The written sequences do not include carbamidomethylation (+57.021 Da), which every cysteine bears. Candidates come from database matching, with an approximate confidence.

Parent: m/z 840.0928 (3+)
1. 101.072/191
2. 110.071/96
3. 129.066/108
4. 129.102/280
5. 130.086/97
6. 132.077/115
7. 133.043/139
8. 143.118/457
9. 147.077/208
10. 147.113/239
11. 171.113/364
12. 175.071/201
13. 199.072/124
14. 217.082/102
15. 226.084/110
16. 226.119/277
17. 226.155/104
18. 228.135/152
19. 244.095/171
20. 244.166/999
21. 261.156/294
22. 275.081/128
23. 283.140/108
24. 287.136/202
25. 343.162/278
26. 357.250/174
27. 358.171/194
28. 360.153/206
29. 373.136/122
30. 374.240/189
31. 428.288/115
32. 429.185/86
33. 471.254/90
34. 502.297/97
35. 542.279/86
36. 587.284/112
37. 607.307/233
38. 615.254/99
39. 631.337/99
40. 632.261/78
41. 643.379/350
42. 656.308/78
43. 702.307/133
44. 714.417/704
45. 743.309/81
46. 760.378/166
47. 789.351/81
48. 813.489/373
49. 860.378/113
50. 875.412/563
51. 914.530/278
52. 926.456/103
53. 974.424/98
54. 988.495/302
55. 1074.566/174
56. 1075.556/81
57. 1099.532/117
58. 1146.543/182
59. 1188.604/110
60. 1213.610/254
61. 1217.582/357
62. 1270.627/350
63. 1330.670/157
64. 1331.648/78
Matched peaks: none made
Proposed peptides: no reliable match
Observed mass: 2517.257 Da

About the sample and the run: The material is from Dreissena rostriformis bugensis. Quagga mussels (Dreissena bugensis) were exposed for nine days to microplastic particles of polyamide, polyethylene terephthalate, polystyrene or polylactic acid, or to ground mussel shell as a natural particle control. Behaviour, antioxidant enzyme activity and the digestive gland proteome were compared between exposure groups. Sample conditions: material: digestive gland. Proteolysis was carried out with trypsin. The spectra were recorded on Q Exactive HF-X.